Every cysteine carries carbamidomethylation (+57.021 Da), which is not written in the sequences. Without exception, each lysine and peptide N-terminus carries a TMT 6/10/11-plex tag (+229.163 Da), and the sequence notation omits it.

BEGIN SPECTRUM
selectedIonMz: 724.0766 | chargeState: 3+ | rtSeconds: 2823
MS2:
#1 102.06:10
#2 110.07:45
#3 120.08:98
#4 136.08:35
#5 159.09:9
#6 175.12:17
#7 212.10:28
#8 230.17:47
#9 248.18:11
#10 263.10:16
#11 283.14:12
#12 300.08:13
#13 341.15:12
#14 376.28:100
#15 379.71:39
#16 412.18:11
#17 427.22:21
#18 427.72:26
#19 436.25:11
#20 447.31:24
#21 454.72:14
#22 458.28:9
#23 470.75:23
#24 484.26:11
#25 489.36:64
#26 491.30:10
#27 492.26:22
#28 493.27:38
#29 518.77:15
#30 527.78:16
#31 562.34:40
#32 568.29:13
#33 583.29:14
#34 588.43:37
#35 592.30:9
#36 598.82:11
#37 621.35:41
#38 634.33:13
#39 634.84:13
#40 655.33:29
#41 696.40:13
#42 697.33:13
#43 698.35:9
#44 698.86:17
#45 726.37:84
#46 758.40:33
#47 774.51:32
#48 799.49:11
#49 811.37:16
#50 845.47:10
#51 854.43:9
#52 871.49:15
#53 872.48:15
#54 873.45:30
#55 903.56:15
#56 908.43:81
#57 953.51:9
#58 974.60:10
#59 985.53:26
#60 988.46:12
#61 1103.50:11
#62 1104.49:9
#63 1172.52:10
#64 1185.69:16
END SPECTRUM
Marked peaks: imm E at 102.06, imm H at 110.07, imm Y at 136.08, imm W at 159.09, NP internal at 212.10, cleaved tag at 230.17, PNA internal at 283.14, y1 at 376.28, b4++ at 379.71, PNAE internal at 412.18, b5++ at 436.25, b2 at 458.28, b6-H2O++ at 484.26, y2 at 489.36, b6++ at 493.27, y3 at 588.43, b8++ at 598.82, b3 at 621.35, b9++ at 634.33, b9++ isotope at 634.84, PNAEWV internal at 697.33, b10++ at 698.86, b4 at 758.40, y4 at 774.51, b5 at 871.49, y5 at 903.56, y6 at 974.60, b6 at 985.53, y8 at 1185.69
Interpretation: DLYHLNPNAEWVIK
Posterior probability: 99%
Other possibilities: none
Modifications: only the fixed ones
Calculated mass: 2169.1988 Da
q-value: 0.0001
Protein match: Rho GTPase-activating protein 18 (Arhgap18, A6JPF6)
Residues: 648-661
Taxon: Rattus norvegicus

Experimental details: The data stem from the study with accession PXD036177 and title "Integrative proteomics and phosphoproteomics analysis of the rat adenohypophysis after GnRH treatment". Sampled organism(s): Rattus norvegicus. For digestion, trypsin was used. Mass spectrometer Q Exactive HF, fragmentation HCD.